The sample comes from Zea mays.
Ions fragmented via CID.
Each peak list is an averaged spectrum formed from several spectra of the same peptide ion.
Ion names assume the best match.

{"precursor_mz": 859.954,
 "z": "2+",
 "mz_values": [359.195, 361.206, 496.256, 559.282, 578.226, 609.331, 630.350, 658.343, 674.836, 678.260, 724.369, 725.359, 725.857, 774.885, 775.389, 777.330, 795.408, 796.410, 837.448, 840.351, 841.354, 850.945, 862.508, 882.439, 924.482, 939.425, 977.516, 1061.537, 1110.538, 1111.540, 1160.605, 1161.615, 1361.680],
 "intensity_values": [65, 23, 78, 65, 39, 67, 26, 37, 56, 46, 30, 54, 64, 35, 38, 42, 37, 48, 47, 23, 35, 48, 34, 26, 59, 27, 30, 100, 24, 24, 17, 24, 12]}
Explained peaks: y3 = 359.195, y4 = 496.256, y5 = 609.331, y6 = 724.369, y7 = 837.448, y8 = 924.482, y9 = 1061.537, y10 = 1160.605, y12 2+ = 674.836, y13 2+ = 725.359, y14 2+ = 774.885, b6 = 559.282, b7 = 658.343, b8 = 795.408, b9 = 882.439, b11 = 1110.538, b10-H2O = 977.516, a7 = 630.350, p-H2O 2+ = 850.945, y13 2+ M+1 = 725.857, y14 2+ M+1 = 775.389, b11 M+1 = 1111.540, y10 M+1 = 1161.615
Sequence: GIVTGMVHSIDIHPSR, probability 99%